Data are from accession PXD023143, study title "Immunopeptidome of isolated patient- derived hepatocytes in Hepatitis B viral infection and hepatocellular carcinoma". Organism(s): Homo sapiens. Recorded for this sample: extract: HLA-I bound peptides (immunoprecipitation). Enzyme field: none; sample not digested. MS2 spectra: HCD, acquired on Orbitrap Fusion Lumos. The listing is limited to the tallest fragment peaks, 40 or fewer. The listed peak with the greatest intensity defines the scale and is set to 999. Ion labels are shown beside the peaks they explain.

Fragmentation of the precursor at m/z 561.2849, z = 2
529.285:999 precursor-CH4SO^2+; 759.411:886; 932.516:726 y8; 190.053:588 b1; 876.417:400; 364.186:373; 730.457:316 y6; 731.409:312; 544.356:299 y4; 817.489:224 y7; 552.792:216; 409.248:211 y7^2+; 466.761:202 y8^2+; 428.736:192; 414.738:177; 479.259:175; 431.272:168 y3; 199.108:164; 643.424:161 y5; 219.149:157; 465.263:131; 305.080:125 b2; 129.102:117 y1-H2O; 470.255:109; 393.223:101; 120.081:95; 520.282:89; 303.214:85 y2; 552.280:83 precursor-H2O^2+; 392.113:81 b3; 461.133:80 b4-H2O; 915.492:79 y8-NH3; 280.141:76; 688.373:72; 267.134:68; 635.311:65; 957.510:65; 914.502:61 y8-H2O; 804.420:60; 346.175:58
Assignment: (+42.01)-M(+15.99)DSSVIQRK, 99%
Formula: C45H80N14O17S; Monoisotopic mass: 1120.5547 Da; Mass error: +0.5 ppm; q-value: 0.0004; Organism: Homo sapiens; Neutral mass: 1120.555 Da; Order taken from the database: R8-K9